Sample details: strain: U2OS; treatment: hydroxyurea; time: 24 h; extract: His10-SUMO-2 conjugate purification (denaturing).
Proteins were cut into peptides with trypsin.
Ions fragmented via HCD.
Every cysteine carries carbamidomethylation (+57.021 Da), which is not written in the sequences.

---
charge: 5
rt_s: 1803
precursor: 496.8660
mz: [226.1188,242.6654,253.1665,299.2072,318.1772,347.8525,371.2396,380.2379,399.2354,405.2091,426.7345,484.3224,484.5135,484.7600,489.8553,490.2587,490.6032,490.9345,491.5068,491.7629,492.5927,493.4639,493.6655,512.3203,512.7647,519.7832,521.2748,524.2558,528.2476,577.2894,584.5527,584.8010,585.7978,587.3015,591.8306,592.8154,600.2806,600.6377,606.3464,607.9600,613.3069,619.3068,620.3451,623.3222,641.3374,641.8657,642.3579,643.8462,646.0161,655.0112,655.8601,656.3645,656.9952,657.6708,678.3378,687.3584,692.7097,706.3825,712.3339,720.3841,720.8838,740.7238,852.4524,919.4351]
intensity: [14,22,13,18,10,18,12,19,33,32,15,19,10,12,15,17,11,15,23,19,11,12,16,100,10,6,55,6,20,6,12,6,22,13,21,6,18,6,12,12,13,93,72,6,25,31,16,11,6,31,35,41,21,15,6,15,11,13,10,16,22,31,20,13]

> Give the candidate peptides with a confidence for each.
{"LRELLGSREAGGAEHRTELSGNK": "99%"}

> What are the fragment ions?
253.1665 b2-NH3+
318.1772 y3+
347.8525 y9+++
371.2396 a3+
399.2354 b3+
405.2091 y4+
484.3224 a4+
493.4639 precursor-NH3^5
493.6655 precursor-NH3^5 M+1
512.3203 b4+
512.7647 y9-NH3++
521.2748 y9++
524.2558 internal-EHRT
577.2894 y10-NH3++
585.7978 y10++
591.8306 b11++
619.3068 y18+++
620.3451 b12++
655.0112 b18+++
655.8601 b13++
656.3645 b13++ M+1
656.9952 y19+++
678.3378 y13++
692.7097 b19+++
720.3841 b14++
720.8838 b14++ M+1
740.7238 b21+++

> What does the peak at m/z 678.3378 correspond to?
mz=678.3378; ion=y13++; description=the last 13 residues (GGAEHRTELSGNK), charge 2+

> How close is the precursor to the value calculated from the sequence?
The mass error is +1.8 ppm, as the calculated m/z is 496.8651.

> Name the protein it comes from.
Alpha-1,2-mannosyltransferase ALG9 (ALG9, Q9H6U8), residues 27 to 49.

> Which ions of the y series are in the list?
y3, y4, y9, y10, y13, y18 and y19.